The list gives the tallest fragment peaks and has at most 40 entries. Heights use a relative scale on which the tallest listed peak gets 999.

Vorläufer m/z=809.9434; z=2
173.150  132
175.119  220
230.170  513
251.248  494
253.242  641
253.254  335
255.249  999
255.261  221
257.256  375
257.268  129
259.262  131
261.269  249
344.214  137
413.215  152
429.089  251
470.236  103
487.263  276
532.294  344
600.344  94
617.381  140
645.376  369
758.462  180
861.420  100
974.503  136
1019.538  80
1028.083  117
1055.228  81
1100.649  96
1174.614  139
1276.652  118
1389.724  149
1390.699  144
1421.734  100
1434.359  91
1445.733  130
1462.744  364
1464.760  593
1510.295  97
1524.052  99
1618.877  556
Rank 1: [TMT6plex]-NTSIIC[Carbamidomethyl]TIGPASR
Conf.: 0.99
Calculated mass: 1617.8711 Da | Precursor mass error: +0.7 ppm | Share of listed intensity explained: 37% | Bonds covered: 8 of 12 | Observed mass: 1617.872 Da
Fragment annotation: 175.119 y1 | 230.170 cleaved tag | 344.214 b1 | 413.215 y4-NH3 | 470.236 y5-NH3 | 487.263 y5 | 532.294 b3 | 600.344 y6 | 617.381 a4 | 645.376 b4 | 758.462 b5 | 861.420 y8 | 974.503 y9 | 1019.538 b7 | 1174.614 y11 | 1618.877 p

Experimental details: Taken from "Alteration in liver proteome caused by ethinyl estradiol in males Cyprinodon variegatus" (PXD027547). Sample organism: Cyprinodon variegatus. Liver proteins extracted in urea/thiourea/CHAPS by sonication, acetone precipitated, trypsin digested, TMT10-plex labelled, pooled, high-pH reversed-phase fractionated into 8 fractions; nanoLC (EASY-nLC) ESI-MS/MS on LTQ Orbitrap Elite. Experimental condition: run type: fraction series; material: liver; sex: male; TMT mix: 5 ethinyl estradiol 100 ng/L pools and 5 solvent control (DMSO) pools; time: 7 days exposure. Peptides were generated by digestion with trypsin. Instrument: LTQ Orbitrap Elite.